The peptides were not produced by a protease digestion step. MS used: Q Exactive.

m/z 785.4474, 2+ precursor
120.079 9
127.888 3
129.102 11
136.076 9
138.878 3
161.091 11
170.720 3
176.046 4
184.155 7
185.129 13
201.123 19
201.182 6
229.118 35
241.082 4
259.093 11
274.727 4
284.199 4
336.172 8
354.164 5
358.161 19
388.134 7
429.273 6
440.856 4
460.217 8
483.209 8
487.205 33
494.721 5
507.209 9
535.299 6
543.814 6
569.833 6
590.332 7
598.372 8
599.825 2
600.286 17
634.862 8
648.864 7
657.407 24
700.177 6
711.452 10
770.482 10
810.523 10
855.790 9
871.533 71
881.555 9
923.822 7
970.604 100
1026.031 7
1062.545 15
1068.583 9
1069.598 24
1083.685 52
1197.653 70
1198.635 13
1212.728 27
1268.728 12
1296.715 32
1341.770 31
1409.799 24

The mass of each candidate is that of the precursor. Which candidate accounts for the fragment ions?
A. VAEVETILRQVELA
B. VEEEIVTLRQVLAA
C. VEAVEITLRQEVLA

Answer: B
Counting the matched b and y ions gives 0 for A, 18 for B and 2 for C.

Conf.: very high
Peaks accounted for: 161.091 -> y2 | 657.407 -> y6 | 770.482 -> y7 | 871.533 -> y8 | 970.604 -> y9 | 1083.685 -> y10 | 1212.728 -> y11 | 1341.770 -> y12 | 229.118 -> b2 | 358.161 -> b3 | 487.205 -> b4 | 600.286 -> b5 | 1069.598 -> b9 | 535.299 -> b9 2+ | 1197.653 -> b10 | 1296.715 -> b11 | 648.864 -> b11 2+ | 1409.799 -> b12 | 590.332 -> b10-H2O 2+ | 201.123 -> a2 | 1268.728 -> a11 | 185.129 -> int(LA) | 241.082 -> int(EE-H2O) | 259.093 -> int(EE) | 388.134 -> int(EEE)